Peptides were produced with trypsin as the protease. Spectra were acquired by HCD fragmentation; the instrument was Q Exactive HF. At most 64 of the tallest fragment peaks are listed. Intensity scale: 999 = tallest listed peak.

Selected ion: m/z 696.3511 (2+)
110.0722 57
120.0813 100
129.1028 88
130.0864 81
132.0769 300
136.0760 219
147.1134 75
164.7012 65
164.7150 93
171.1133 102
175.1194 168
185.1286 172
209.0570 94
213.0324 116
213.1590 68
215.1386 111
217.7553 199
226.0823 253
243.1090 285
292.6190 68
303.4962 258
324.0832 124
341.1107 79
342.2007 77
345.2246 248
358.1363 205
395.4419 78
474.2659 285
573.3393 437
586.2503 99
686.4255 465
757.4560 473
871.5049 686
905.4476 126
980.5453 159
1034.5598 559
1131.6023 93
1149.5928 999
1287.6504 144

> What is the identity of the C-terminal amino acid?
Arginine, written R.

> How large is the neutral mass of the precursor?
1390.688 Da, obtained as 2 × (m/z − 1.00728).

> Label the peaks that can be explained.
175.1194 is y1, 345.2246 is y3, 474.2659 is y4, 573.3393 is y5, 686.4255 is y6, 757.4560 is y7, 871.5049 is y8, 1034.5598 is y9, 1149.5928 is y10, 243.1090 is b2, 358.1363 is b3, 226.0823 is b2-NH3, 341.1107 is b3-NH3, 171.1133 is GI internal, 185.1286 is AI internal, 213.1590 is IV internal, 342.2007 is IVE internal, 136.0760 is imm Y

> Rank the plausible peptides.
NQDYNAIVEGIR (prob. 99%)